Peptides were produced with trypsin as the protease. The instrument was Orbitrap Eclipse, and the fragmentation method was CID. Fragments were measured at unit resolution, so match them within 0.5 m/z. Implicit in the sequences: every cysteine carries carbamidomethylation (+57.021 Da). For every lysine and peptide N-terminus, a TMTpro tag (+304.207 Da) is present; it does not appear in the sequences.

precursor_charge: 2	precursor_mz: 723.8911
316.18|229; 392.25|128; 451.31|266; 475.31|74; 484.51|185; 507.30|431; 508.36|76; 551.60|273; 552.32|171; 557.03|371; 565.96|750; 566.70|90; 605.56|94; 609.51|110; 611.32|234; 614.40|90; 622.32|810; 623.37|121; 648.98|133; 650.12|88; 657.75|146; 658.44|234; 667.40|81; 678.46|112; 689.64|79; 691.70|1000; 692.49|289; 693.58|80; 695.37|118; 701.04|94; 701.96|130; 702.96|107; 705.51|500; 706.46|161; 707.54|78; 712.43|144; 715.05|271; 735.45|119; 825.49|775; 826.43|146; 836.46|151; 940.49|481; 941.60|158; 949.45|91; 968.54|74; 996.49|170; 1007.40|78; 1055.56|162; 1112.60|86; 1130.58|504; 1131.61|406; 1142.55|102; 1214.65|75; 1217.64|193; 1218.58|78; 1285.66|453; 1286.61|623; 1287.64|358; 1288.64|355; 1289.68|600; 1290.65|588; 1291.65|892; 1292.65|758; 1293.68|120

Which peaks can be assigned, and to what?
{"451.31": "y1", "611.32": "y2", "712.43": "y3", "825.49": "y4", "940.49": "y5", "1055.56": "y6", "392.25": "b1", "507.30": "b2", "622.32": "b3", "735.45": "b4", "836.46": "b5", "996.49": "b6", "695.37": "y3-NH3", "968.54": "a6", "715.05": "precursor-H2O(2+)", "508.36": "b2 M+1", "623.37": "b3 M+1", "826.43": "y4 M+1", "941.60": "y5 M+1"}

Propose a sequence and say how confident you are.
SDDLTCK
Posterior probability: 99%

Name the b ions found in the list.
b1, b2, b3, b4, b5 and b6.